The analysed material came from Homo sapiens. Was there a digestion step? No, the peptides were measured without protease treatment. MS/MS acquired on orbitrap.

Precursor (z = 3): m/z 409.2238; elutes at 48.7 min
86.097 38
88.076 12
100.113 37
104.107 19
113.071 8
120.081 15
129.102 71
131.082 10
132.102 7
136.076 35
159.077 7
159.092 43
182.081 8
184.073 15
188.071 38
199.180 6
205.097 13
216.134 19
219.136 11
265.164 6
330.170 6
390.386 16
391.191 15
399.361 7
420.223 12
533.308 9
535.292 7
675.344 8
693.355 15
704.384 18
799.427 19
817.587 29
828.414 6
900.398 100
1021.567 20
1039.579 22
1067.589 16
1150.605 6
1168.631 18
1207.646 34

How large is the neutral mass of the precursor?
Mass (neutral) 1224.650 Da, computed as (m/z − 1.00728) × 3.

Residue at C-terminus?
Tryptophan, symbol W.

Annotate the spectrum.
{"205.10": "y1", "420.22": "y3", "533.31": "y4", "1067.59": "y8", "1168.63": "y9", "159.08": "b2", "693.36": "b6", "1021.57": "b9", "675.34": "b6-18", "131.08": "a2", "86.10": "imm. L/I", "136.08": "imm. Y", "159.09": "imm. W"}

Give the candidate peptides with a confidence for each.
GTKKYDLSKW
Certainty: 0.99